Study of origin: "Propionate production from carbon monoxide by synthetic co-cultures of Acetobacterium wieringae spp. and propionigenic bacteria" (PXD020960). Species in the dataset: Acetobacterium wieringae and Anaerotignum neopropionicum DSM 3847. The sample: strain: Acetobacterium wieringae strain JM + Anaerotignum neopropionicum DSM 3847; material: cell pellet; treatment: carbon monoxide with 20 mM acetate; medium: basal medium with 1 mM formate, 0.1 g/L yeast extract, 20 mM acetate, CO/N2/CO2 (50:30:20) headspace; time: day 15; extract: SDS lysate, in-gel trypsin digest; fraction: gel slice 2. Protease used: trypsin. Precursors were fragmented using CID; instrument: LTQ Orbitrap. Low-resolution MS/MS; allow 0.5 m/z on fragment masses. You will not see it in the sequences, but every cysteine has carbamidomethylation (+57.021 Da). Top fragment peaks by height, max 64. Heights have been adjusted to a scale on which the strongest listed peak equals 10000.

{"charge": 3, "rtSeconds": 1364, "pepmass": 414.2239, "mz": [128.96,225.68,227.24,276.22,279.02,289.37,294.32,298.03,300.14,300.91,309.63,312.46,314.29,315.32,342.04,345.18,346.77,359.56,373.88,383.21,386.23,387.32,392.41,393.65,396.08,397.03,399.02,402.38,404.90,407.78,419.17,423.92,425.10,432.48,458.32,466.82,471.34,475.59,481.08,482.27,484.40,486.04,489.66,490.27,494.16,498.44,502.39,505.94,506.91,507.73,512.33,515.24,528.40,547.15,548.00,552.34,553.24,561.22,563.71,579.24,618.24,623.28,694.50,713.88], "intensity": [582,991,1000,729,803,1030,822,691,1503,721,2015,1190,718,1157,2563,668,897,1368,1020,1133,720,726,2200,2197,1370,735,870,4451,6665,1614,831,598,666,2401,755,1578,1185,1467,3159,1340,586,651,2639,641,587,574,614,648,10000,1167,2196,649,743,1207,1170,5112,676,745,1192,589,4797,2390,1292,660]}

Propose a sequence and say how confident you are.
KYFLAGEGVEK (prob. 0.99)

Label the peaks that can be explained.
276.22: y2, 561.22: y5, 618.24: y6, 309.63: y6^2, 345.18: y7^2, 475.59: y9^2, 552.34: b4, 623.28: b5, 312.46: b5^2, 404.90: b7^2, 553.24: b4 isotope

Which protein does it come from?
Enolase (eno, A0A1F2PII7, Acetobacterium wieringae), residues 255 to 265.

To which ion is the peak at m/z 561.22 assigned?
That peak, m/z 561.22, is y5: the last 5 residues (EGVEK), charge 1+.